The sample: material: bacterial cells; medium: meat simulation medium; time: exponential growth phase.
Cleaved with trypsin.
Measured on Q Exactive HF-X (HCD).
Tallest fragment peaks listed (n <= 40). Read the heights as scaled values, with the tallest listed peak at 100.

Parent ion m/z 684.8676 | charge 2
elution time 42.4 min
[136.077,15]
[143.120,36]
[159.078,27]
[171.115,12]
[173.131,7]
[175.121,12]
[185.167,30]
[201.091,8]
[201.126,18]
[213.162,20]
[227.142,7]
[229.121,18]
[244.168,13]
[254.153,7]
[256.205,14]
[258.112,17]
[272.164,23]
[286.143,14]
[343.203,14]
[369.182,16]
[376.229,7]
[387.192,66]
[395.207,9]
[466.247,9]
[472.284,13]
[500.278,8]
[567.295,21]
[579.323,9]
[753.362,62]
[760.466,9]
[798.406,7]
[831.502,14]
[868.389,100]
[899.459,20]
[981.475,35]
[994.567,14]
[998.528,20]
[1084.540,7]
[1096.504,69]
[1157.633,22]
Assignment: AEGIVTSASSFTAK
Match confidence: 0.90
PTMs: none
Elemental formula: C59H97N15O22
Theoretical neutral mass: 1367.6933 Da
Share of listed intensity explained: 11%
Cleavages seen: 5 of 13
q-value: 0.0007
Residues whose order the peaks leave open: A1-E2, S7-K14
Ion assignments:
[136.077,15] <unknown>
[143.120,36] <unknown>
[159.078,27] <unknown>
[171.115,12] <unknown>
[173.131,7] <unknown>
[175.121,12] <unknown>
[185.167,30] <unknown>
[201.091,8] <b2>
[201.126,18] <y2-NH3>
[213.162,20] <unknown>
[227.142,7] <unknown>
[229.121,18] <unknown>
[244.168,13] <unknown>
[254.153,7] <unknown>
[256.205,14] <unknown>
[258.112,17] <b3>
[272.164,23] <unknown>
[286.143,14] <unknown>
[343.203,14] <unknown>
[369.182,16] <unknown>
[376.229,7] <unknown>
[387.192,66] <unknown>
[395.207,9] <unknown>
[466.247,9] <unknown>
[472.284,13] <unknown>
[500.278,8] <unknown>
[567.295,21] <unknown>
[579.323,9] <unknown>
[753.362,62] <unknown>
[760.466,9] <unknown>
[798.406,7] <y8>
[831.502,14] <unknown>
[868.389,100] <unknown>
[899.459,20] <y9>
[981.475,35] <unknown>
[994.567,14] <unknown>
[998.528,20] <y10>
[1084.540,7] <unknown>
[1096.504,69] <unknown>
[1157.633,22] <unknown>
Another precursor seems to contribute: TGIDIDGETAGYR, 2+, precursor 684.34. Ions: b2 159.078, y1 175.121, b3 272.164, b4 387.192, y3 395.207, y4 466.247, b5 500.278, y5 567.295, y7 753.362, y8 868.389, y9 981.475, y10 1096.504